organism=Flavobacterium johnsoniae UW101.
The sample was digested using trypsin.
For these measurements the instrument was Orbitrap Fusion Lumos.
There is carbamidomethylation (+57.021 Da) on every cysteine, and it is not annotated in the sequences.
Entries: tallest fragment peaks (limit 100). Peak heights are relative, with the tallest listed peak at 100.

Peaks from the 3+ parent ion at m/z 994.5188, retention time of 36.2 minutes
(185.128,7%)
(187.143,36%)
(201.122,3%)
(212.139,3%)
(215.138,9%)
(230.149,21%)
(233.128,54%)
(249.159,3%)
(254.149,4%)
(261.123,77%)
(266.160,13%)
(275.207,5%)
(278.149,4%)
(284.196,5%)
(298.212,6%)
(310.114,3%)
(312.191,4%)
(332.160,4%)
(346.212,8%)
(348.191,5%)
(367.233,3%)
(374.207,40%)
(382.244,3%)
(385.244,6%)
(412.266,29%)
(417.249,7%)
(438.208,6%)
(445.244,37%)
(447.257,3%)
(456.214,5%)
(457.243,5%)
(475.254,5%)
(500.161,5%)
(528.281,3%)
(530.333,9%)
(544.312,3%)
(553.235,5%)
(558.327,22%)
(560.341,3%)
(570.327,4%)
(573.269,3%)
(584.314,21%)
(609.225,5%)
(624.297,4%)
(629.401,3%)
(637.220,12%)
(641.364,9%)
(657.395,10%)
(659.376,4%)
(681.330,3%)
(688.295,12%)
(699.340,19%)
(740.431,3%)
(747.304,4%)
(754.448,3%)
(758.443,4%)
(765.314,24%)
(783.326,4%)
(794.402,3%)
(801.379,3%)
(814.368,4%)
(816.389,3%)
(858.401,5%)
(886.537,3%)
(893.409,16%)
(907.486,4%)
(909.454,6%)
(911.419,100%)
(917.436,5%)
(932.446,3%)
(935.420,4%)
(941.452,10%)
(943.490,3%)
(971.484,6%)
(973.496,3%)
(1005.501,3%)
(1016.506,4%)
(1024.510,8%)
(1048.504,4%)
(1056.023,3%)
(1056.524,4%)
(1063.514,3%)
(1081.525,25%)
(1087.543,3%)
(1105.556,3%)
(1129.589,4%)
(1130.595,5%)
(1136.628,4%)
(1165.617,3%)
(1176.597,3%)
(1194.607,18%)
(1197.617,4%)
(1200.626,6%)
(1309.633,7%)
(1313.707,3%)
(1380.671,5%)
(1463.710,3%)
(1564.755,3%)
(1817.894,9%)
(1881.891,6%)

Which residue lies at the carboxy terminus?
Lysine (K)

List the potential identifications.
1) TLPYIALVTKPGVTM(+15.99)ADLGIPDDGDHKK [99%]

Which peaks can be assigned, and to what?
275.207 y(2), 412.266 y(3), 584.314 y(5), 699.340 y(6), 814.368 y(7), 911.419 y(8), 456.214 y(8)^2+, 1024.510 y(9), 1081.525 y(10), 1194.607 y(11), 1309.633 y(12), 1380.671 y(13), 1881.891 y(18), 941.452 y(18)^2+, 1005.501 y(19)^2+, 1056.023 y(20)^2+, 1105.556 y(21)^2+, 1197.617 y(23)^2+, 215.138 b(2), 312.191 b(3), 475.254 b(4), 659.376 b(6), 681.330 y(6)-H2O, 893.409 y(8)-H2O, 1063.514 y(10)-H2O, 1176.597 y(11)-H2O, 1463.710 y(14)-CH4SO, 1564.755 y(15)-CH4SO, 1817.894 y(18)-CH4SO, 909.454 y(18)-CH4SO^2+, 932.446 y(18)-H2O^2+, 973.496 y(19)-CH4SO^2+, 1165.617 y(23)-CH4SO^2+, 457.243 b(4)-H2O, 570.327 b(5)-H2O, 641.364 b(6)-H2O, 754.448 b(7)-H2O, 187.143 a(2), 284.196 a(3), 447.257 a(4), 185.128 int(IA), 201.122 int(VT), 212.139 int(TK-H2O), 230.149 int(TK), 233.128 int(PY-CO), 254.149 int(PGV), 261.123 int(PY), 266.160 int(HK), 298.212 int(IAL), 310.114 int(GDH), 348.191 int(YIA), 374.207 int(LPY), 382.244 int(KPGV), 385.244 int(ALVT), 438.208 int(GDHK), 445.244 int(PYIA), 500.161 int(PDDGD), 558.327 int(PYIAL), 573.269 int(PGVTM(+15.99)A), 637.220 int(PDDGDH), 657.395 int(PYIALV), 1056.524 y(20)^2+ isotope